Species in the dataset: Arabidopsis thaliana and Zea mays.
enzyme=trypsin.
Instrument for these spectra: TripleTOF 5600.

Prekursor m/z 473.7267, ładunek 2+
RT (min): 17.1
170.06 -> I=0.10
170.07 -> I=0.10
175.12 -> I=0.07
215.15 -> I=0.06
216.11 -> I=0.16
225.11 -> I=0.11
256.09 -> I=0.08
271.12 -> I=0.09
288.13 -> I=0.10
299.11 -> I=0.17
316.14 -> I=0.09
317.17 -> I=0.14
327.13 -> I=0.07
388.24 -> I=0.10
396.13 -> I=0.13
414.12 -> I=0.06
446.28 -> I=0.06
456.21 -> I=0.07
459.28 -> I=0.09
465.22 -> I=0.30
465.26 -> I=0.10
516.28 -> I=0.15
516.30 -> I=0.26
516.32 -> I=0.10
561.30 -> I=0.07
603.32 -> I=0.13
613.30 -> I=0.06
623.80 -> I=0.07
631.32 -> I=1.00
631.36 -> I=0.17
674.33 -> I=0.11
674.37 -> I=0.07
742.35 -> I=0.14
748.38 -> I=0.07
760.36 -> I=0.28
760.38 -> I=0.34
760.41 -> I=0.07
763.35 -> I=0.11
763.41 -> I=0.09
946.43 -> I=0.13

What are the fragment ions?
y_1 +R at 175.12, y_4 +AAA at 388.24, y_5 +A at 459.28, y_6 +G at 516.30, y_7 +D at 631.32, y_8 +E at 760.36, b_2 +WE at 316.14, y_7-H2O at 613.30, y_8-H2O at 742.35, a_2 at 288.13, prec-NH3^2 at 465.22

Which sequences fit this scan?
* WEDGAAAAR [near certain, 99%]

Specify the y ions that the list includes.
y1, y4, y5, y6, y7 and y8.